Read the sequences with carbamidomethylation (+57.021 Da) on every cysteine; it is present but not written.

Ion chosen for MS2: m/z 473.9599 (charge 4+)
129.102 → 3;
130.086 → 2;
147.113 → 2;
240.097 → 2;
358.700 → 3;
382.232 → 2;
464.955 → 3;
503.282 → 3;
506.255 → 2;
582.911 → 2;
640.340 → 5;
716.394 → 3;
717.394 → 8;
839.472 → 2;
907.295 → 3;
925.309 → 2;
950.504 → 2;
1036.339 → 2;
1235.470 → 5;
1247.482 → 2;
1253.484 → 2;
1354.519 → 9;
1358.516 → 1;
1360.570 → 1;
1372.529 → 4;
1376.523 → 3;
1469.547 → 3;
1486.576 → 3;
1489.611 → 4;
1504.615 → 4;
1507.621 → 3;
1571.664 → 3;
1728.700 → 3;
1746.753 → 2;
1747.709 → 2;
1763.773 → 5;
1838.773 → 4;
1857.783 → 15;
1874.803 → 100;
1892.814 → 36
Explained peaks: 129.10 y1-H2O | 130.09 y1-NH3 | 147.11 y1 | 240.10 b2-H2O | 503.28 y4 | 582.91 b14+++ | 640.34 y5 | 839.47 y7 | 907.30 b7-H2O | 925.31 b7 | 950.50 y8-H2O | 1036.34 b8-H2O | 1235.47 b10-H2O | 1253.48 b10 | 1372.53 b11-H2O | 1486.58 b12-H2O | 1728.70 b14-H2O | 1746.75 y14-NH3 | 1763.77 y14 | 1892.81 p
Putative peptide: EQLEEEEEAKHNLEK with a calcium ion in place of two protons (+37.947 Da) (unlocalised)
Certainty: 0.90
Organism: Homo sapiens; Neutral mass: 1891.810 Da

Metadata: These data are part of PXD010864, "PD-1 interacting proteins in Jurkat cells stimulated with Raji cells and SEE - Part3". Taxonomy: Homo sapiens. Affinity purification-mass spectrometry of Twin-Strep-tagged PD-1 expressed in Jurkat T cells to define the PD-1 interactome after contact with Raji B cells, with or without PD-L1 and the superantigen SEE. Cells were lysed before or 2 and 5 min after contact, with untagged PD-1 Jurkat cells as specificity controls, in three biological replicates. The runs here are peak lists from data-dependent runs used for spectral library building. The sample: strain: Jurkat T cells with Raji B cells; material: cell lysate; extract: Strep-Tactin affinity purification of PD-1 complexes. Proteins were digested with trypsin. The spectra were recorded on Orbitrap Fusion Lumos. The software merged each recognised isotope cluster into one peak at charge 1.